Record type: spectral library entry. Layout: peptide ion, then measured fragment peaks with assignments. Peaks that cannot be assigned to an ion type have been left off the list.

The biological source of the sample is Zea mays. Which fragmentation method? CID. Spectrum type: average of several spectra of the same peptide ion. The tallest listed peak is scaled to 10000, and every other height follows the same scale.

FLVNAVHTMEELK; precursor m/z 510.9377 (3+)
	233.159 3535 "a2"
	360.229 2357 "b3"
	391.204 1686 "b7++"
	398.234 1281 "int(LVNA)"
	444.208 5552 "y7++"
	461.912 1964 "y12+++"
	484.749 2015 "y8-H2O++"
	493.742 1420 "y8++"
	529.275 2015 "y9++"
	586.285 5767 "y10++"
	635.815 10000 "y11++"
	683.857 1533 "b12-H2O++"
	692.357 3562 "y12++"
	692.853 5020 "b12++"
	750.359 1293 "y6"
	870.411 2903 "y7-NH3"
	887.419 6250 "y7"
	888.436 2434 "y7 isotope"
	986.487 5854 "y8"
	1057.544 1344 "y9"
Match confidence: confident